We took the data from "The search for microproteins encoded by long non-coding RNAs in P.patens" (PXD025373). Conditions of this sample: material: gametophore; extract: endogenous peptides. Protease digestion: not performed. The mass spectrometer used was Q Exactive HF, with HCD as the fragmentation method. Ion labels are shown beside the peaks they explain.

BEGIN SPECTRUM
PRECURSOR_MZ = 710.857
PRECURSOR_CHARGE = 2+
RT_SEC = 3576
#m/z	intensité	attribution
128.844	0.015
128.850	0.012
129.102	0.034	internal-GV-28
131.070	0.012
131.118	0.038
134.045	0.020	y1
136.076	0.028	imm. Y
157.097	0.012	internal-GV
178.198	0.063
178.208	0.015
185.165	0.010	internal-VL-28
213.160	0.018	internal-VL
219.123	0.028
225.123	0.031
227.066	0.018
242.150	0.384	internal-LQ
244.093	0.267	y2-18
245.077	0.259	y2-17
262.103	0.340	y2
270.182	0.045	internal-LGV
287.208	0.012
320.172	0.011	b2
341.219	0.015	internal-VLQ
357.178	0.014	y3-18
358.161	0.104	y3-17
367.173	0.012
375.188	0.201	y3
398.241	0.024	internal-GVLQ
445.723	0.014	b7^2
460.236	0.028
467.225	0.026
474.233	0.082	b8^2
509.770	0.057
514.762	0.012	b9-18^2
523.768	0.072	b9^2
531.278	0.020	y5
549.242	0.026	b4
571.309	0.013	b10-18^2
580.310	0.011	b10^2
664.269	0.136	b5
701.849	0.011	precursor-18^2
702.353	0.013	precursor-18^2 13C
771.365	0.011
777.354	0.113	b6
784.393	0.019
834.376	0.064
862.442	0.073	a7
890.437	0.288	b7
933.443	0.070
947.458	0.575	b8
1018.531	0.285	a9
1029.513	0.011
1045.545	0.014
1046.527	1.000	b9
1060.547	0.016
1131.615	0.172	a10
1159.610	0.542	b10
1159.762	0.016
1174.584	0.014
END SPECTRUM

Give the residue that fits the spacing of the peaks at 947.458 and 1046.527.
The spacing of 99.069 matches valine (V), whose residue mass is 99.068.

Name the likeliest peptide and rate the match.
{"YRNDDLLGVLQD": "99%"}

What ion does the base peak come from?
What appears at m/z 1046.527 is b9, namely the first 9 residues (YRNDDLLGV), charge 1+.